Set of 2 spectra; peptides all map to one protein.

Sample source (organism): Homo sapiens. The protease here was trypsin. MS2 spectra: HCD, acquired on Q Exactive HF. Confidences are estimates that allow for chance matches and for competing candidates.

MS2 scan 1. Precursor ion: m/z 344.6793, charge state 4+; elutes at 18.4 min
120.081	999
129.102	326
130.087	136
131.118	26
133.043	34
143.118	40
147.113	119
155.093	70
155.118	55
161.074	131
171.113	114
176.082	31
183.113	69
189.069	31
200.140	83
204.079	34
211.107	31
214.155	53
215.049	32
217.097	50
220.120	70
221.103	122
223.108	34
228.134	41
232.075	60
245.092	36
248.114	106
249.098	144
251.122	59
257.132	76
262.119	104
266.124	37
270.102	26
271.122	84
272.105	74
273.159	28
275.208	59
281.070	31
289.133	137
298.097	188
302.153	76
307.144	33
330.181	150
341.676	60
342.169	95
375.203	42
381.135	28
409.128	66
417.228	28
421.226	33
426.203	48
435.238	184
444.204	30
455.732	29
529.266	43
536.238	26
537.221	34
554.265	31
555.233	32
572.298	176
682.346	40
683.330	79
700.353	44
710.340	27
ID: LGMFNIQHC(+57.02)KK [very strong, 99%]
Ion assignments: 120.081 imm F | 129.102 y1-H2O | 298.097 internal HC(+57.02) | 435.238 y3 | 572.298 y4 | 289.133 internal C(+57.02)K | 130.087 y1-NH3 | 161.074 internal GM-CO | 147.113 y1 | 171.113 b2 | 262.119 internal FN | 342.169 y5-NH3^2 | 200.140 internal NI-CO | 683.330 y5-NH3 | 302.153 b3 | 275.208 y2 | 700.353 y5 | 529.266 y8-NH3^2 | 375.203 internal FNI | 228.134 internal NI | 143.118 a2 | 266.124 internal QH | 133.043 imm C(cam) | 189.069 internal GM | 455.732 y7-NH3^2 | 417.228 y3-H2O | 270.102 internal HC(+57.02)-CO

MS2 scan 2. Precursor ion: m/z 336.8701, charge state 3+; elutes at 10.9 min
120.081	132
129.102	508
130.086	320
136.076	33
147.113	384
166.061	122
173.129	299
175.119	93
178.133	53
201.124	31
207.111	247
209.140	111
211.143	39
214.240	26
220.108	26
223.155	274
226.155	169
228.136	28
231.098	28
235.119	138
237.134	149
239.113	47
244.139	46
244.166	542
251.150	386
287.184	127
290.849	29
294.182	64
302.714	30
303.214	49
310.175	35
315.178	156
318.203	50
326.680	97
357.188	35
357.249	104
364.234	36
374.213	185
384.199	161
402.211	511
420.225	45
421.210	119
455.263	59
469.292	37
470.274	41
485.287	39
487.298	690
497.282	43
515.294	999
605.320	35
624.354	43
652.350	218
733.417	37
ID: RSASLHLPK [very strong, 99%]
Ion assignments: 515.294 b5 | 487.298 a5 | 244.166 y2 | 402.211 b4 | 129.102 y1-H2O | 251.150 internal LH | 147.113 y1 | 130.086 y1-NH3 | 173.129 internal SL-CO | 223.155 internal LH-CO | 652.350 b6 | 374.213 b7-H2O^2 | 226.155 y2-H2O | 384.199 b4-H2O | 315.178 b3 | 287.184 a3 | 357.249 y3 | 326.680 b6^2 | 244.139 b2 | 497.282 b5-H2O | 624.354 a6 | 211.143 internal LP | 364.234 internal LHL | 201.124 internal SL

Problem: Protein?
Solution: Alpha-1-antitrypsin (SERPINA1, P01009).

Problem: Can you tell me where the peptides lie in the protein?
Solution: LGMFNIQHCKK (248-258), RSASLHLPK (306-314).

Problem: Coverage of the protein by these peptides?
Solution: covered=20; length=418 residues; coverage=5%